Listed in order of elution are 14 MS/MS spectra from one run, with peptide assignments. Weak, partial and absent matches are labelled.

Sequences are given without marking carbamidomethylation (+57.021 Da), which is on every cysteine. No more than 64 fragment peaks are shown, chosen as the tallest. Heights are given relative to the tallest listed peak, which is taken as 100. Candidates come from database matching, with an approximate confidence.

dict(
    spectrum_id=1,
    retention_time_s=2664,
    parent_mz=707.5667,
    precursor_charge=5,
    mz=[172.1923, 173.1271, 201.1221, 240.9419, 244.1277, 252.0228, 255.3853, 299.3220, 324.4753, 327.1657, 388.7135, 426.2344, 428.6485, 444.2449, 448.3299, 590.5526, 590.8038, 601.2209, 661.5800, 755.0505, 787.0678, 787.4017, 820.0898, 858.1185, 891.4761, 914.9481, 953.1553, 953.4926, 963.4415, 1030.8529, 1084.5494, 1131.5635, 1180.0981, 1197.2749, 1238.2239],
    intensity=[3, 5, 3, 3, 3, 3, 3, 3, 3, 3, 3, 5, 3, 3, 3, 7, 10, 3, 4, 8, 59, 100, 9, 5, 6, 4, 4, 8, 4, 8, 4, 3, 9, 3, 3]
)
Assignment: SGVTVSM(ox)ADVLVPPQKQEILERHEAEADAIER - 60%
Annotation: 244.1277 b3; 327.1657 b4-H2O; 426.2344 b5-H2O; 444.2449 b5; 787.0678 y20^3; 787.4017 y20^3 isotope; 820.0898 y21^3; 963.4415 b10; 1030.8529 y27^3; 1131.5635 y19^2; 1180.0981 y20^2

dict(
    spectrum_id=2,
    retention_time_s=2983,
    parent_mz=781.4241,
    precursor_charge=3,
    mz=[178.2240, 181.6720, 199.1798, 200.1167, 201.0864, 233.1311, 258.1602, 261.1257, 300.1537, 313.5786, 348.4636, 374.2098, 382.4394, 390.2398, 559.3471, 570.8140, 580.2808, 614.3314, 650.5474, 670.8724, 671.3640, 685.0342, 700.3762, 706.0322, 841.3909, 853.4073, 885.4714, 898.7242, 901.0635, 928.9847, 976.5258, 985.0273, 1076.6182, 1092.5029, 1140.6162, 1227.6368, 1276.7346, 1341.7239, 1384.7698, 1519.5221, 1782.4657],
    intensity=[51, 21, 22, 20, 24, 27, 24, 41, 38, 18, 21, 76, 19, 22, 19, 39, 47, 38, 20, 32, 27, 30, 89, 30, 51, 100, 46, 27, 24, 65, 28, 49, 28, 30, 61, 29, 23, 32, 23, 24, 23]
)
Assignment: ILM(ox)LSSNNILSPASGKPLAM(ox)PR - 60%
Annotation: 199.1798 a2; 374.2098 b3; 570.8140 y11^2; 614.3314 y12^2; 670.8724 y13^2; 700.3762 y6; 706.0322 y20^3; 976.5258 y19-NH3^2; 985.0273 y19^2; 1076.6182 y11-CH4SO; 1140.6162 y11; 1227.6368 y12; 1276.7346 y13-CH4SO

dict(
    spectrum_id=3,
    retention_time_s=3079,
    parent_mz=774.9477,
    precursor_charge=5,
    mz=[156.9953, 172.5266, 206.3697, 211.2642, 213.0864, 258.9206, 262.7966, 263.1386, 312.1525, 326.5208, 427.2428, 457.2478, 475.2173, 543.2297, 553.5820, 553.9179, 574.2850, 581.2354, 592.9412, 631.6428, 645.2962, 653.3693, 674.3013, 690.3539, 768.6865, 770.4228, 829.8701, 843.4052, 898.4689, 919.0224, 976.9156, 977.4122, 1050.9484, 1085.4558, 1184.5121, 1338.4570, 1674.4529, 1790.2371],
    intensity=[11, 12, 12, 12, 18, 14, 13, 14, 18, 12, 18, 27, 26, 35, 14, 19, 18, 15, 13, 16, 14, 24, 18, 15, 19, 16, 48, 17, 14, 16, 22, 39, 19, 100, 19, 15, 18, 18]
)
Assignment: GGRCEACSGDGTIKIEM(ox)NFLPDVYVPCEVCHGAR - 60%
Annotation: 312.1525 PDV internal; 475.2173 PDVY internal; 543.2297 y9^2; 553.5820 y14^3; 553.9179 y14^3 isotope; 574.2850 PDVYV internal; 674.3013 y11^2; 829.8701 y14^2; 976.9156 b18^2; 977.4122 b18^2 isotope; 1085.4558 y9; 1184.5121 y10

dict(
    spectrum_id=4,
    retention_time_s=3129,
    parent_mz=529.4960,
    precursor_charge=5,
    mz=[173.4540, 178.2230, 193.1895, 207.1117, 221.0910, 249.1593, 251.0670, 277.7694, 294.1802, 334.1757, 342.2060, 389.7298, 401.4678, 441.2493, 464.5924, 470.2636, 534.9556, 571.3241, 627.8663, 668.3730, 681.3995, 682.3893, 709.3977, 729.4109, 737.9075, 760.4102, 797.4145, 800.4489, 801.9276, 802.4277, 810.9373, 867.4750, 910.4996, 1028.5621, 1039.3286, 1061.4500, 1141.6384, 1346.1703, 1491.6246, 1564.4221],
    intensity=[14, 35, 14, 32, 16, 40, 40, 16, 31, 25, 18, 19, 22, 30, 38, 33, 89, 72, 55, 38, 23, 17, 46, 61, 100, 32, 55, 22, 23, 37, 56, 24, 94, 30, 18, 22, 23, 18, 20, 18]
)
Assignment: KLRPGEPPTKESAQTLLENLFFK - 90%
Mods: none
Matched intensity: 35%
Cleavages seen: 10 of 22
Order not fixed by the main ion series: K1-E6, P8-A13, N19-L20, F22-K23
Annotation: 294.1802 y2; 389.7298 b7^2; 441.2493 y3; 464.5924 b13^3; 668.3730 y5; 681.3995 b6; 760.4102 b14^2; 797.4145 y6; 801.9276 b15-H2O^2; 802.4277 b15-NH3^2; 810.9373 b15^2; 867.4750 b16^2; 910.4996 y7

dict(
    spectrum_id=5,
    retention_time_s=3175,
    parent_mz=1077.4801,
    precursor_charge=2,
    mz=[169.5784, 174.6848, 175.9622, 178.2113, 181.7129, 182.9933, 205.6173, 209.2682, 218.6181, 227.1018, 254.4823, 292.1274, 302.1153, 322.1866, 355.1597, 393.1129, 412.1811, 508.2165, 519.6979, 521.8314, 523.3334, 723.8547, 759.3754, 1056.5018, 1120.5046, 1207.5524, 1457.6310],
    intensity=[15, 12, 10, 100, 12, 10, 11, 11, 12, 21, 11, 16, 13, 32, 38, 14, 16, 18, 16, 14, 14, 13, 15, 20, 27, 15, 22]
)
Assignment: DAPEQGVYSSPAEAIMAM(ox)DR - 55%
Annotation: 508.2165 y4; 1120.5046 y10; 1207.5524 y11; 1457.6310 y13

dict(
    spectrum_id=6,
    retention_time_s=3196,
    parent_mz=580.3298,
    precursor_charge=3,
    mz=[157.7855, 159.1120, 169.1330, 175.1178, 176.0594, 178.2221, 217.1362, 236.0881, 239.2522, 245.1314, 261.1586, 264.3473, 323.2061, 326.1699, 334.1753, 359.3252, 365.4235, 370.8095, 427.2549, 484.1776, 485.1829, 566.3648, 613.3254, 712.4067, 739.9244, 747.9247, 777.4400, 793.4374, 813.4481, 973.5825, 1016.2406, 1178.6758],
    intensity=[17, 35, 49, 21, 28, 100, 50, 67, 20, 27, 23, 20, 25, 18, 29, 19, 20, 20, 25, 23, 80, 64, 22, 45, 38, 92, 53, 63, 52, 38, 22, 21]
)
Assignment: LMALELFKPFVM(ox)KR - 90%
Mods: oxidation on M12
Matched intensity: 31%
Cleavages seen: 5 of 13
Order not fixed by the main ion series: L4-K8, P9-K13
Annotation: 175.1178 y1; 217.1362 a2; 245.1314 b2; 427.2549 ALEL internal; 712.4067 y11^2; 747.9247 y12^2; 793.4374 y6; 813.4481 y13^2

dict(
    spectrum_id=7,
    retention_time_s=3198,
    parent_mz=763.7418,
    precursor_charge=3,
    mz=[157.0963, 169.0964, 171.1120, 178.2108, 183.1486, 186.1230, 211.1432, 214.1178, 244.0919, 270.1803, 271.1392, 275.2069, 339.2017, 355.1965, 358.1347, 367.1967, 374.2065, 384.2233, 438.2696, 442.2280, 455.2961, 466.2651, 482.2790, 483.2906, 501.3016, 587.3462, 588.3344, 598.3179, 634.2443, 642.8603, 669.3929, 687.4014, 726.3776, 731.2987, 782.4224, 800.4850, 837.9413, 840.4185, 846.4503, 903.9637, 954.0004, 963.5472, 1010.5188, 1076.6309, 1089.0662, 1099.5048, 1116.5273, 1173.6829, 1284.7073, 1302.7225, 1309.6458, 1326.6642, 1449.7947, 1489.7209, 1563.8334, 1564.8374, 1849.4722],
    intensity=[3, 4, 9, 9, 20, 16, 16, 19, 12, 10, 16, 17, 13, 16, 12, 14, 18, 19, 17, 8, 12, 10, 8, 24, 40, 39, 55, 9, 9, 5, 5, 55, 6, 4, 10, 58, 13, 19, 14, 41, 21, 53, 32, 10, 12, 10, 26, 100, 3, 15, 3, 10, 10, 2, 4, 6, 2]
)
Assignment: LGVNVDQNFEPLYIVSPEKK - 99%
Mods: none
Matched intensity: 91%
Cleavages seen: 16 of 19
Order not fixed by the main ion series: L1-G2, P17-E18
Annotation: 157.0963 GV internal; 171.1120 b2; 183.1486 PL-CO internal; 186.1230 VN-CO internal; 211.1432 PL internal; 214.1178 VN internal; 244.0919 DQ internal; 270.1803 b3; 271.1392 GVN internal; 275.2069 y2; 355.1965 PEK internal; 358.1347 DQN internal; 367.1967 b4-NH3; 374.2065 PLY internal; 384.2233 b4; 442.2280 SPEK internal; 455.2961 a5; 466.2651 b5-NH3; 482.2790 y8^2; 483.2906 b5; 501.3016 y4; 587.3462 y10^2; 588.3344 y5; 598.3179 b6; 642.8603 y11-H2O^2; 669.3929 y6-H2O; 687.4014 y6; 726.3776 b7; 782.4224 y13^2; 800.4850 y7; 837.9413 y14-NH3^2; 840.4185 b8; 846.4503 y14^2; 903.9637 y15^2; 963.5472 y8; 1010.5188 y17^2; 1076.6309 y9; 1099.5048 b10-NH3; 1116.5273 b10; 1173.6829 y10; 1284.7073 y11-H2O; 1302.7225 y11; 1309.6458 b12-NH3; 1326.6642 b12; 1449.7947 y12; 1489.7209 b13; 1563.8334 y13; 1564.8374 y13 isotope

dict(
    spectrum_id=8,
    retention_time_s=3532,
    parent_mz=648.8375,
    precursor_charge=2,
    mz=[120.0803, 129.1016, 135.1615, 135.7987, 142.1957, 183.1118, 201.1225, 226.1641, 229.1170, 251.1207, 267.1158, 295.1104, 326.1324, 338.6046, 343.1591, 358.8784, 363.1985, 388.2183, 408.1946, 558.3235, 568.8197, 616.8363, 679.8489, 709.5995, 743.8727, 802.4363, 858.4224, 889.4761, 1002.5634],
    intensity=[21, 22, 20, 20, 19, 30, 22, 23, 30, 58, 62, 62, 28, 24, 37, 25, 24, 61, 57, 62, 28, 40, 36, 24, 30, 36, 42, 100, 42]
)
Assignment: M(ox)FLSMLGIGPSK - 90%
Mods: oxidation on M1
Matched intensity: 54%
Cleavages seen: 4 of 11
Order not fixed by the main ion series: M1-F2, S4-L6, G7-I8, G9-K12
Annotation: 120.0803 immonium F; 129.1016 y1-H2O; 183.1118 LS-H2O internal; 201.1225 LS internal; 267.1158 a2; 295.1104 b2; 388.2183 y4; 408.1946 b3; 558.3235 y6; 616.8363 parent-CH4SO^2; 889.4761 y9; 1002.5634 y10

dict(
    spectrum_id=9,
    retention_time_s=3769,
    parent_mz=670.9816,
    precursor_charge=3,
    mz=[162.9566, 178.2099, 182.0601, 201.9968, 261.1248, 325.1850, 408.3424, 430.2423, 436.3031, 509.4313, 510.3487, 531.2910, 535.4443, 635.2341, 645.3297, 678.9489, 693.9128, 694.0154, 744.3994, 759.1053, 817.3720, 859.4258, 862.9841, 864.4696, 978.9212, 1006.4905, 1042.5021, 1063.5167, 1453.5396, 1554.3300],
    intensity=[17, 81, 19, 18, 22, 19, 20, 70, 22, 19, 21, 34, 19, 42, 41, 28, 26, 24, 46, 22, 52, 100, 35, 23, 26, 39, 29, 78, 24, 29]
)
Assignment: M(ox)LAGLGEEMGFDVNTPWK - 99%
Mods: oxidation on M1
Matched intensity: 48%
Cleavages seen: 9 of 17
Order not fixed by the main ion series: M1-L2, A3-E8, P16-K18
Annotation: 261.1248 b2; 325.1850 b4-CH4SO; 430.2423 y3; 531.2910 y4; 645.3297 y5; 744.3994 y6; 817.3720 b8; 859.4258 y7; 1006.4905 y8; 1063.5167 y9

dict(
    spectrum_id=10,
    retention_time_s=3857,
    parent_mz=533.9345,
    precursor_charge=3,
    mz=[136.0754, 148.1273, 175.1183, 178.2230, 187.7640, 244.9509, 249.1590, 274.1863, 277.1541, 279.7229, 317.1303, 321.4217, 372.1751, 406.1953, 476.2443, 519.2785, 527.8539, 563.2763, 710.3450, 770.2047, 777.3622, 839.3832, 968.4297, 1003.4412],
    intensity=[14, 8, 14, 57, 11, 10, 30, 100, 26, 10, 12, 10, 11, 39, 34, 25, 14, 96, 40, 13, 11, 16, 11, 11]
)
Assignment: IYELLEEFSSDVR - 99%
Mods: none
Matched intensity: 74%
Cleavages seen: 10 of 12
Order not fixed by the main ion series: I1-Y2, S10-D11
Annotation: 136.0754 immonium Y; 175.1183 y1; 249.1590 a2; 274.1863 y2; 277.1541 b2; 372.1751 LEE internal; 406.1953 b3; 476.2443 y4; 519.2785 b4; 563.2763 y5; 710.3450 y6; 839.3832 y7; 968.4297 y8

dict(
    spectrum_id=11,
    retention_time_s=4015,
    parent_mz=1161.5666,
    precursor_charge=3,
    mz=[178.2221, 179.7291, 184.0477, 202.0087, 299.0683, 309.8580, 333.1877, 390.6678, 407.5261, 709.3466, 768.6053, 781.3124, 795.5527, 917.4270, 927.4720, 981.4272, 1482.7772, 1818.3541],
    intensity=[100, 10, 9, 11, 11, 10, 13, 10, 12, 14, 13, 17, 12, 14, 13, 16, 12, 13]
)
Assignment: AAIDAGDVVVADKTGVIEEVSADYITVM(ox)ADDGTR - 60%
Annotation: 333.1877 y3; 781.3124 y7; 917.4270 y9-CH4SO; 927.4720 b19^2; 981.4272 y9; 1482.7772 b16

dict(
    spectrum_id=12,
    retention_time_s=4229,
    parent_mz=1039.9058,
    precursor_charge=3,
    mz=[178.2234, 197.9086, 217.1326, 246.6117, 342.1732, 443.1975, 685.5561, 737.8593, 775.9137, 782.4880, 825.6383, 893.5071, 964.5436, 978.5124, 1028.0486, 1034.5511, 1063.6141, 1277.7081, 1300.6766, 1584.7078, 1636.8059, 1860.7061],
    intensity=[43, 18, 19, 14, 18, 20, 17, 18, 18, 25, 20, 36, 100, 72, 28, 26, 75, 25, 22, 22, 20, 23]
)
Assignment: KLGLNAGKPITSSTLTEEDVVATIEYLVR - 60%
Annotation: 782.4880 b8; 893.5071 y7; 964.5436 y8; 978.5124 b19^2; 1028.0486 b20^2; 1063.6141 y9; 1277.7081 y11

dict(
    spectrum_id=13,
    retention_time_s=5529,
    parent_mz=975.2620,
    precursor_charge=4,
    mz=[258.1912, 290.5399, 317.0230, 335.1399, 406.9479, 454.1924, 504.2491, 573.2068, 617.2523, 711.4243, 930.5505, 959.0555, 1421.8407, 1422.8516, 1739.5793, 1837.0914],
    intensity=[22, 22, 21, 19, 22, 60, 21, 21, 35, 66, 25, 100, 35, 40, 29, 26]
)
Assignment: (pyro)-QINDYYNQLGDGILEYVGPLVEPGLQEKPLSIALR - 60%
Annotation: 454.1924 b4; 617.2523 b5; 711.4243 y13^2; 930.5505 y17^2; 959.0555 y18^2; 1421.8407 y13; 1422.8516 y13 isotope

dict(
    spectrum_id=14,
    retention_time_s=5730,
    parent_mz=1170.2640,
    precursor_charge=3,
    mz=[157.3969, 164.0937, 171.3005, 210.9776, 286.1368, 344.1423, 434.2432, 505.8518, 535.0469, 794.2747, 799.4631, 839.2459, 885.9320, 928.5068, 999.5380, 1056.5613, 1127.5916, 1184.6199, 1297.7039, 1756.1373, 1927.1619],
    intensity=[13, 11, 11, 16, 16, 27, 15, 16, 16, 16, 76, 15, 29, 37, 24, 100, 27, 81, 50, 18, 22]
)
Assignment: VDEPVGELLDRFEQAAVDEVLGAGAEPVEVLSR - 90%
Mods: none
Matched intensity: 69%
Cleavages seen: 8 of 32
Order not fixed by the main ion series: V1-E3, P4-V20, P27-R33
Annotation: 286.1368 VGE internal; 344.1423 b3; 799.4631 y7; 928.5068 y8; 999.5380 y9; 1056.5613 y10; 1127.5916 y11; 1184.6199 y12; 1297.7039 y13

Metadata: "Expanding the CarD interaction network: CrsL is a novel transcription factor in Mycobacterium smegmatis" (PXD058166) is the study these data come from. The sample analysed here came from Mycolicibacterium smegmatis. Conditions of this sample: material: cells; genotype: CarD-FLAG; treatment: anhydrotetracycline induction; dose: 1 ng/mL anhydrotetracycline; time: exponential phase (6 h); medium: Middlebrook 7H9 with 0.2% glycerol and 0.05% Tween 80; extract: anti-FLAG immunoprecipitation eluate. Digestion was done with trypsin. The fragmentation method was HCD, and the measurements were made on Orbitrap Fusion Lumos.